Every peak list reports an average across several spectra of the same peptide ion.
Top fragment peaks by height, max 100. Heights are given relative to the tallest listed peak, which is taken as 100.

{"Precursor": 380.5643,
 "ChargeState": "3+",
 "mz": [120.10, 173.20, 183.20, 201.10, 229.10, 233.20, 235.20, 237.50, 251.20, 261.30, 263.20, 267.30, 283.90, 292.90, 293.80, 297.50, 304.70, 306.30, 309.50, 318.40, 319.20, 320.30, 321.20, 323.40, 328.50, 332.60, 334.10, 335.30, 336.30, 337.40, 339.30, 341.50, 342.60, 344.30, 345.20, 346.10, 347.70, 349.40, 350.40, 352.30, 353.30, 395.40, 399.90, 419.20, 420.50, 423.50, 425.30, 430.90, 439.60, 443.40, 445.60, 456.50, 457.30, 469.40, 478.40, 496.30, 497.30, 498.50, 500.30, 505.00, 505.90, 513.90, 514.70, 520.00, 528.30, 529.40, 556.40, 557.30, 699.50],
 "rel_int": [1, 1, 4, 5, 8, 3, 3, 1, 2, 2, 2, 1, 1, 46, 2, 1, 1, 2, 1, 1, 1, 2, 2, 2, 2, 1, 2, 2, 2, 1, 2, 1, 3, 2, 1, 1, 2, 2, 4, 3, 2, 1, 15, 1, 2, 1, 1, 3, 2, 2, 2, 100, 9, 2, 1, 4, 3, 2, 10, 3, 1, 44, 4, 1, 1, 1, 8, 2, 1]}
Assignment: LDIVDLRAPK (99%)
Mods: none; Calculated monoisotopic mass: 1138.6710 Da; Protein: Class E vacuolar protein-sorting machinery protein hse1 (hse1, O74749); Residues: 141-150
What each peak is: b2 229.10; y5++ 292.90; b6++ 335.30; y6++ 350.40; y7++ 399.90; y8++ 456.50; y9++ 513.90; b5 556.40; b5 13C 557.30

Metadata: The sample originates from Schizosaccharomyces pombe. Fragmentation technique: CID. Fragment tolerance: 0.5 m/z.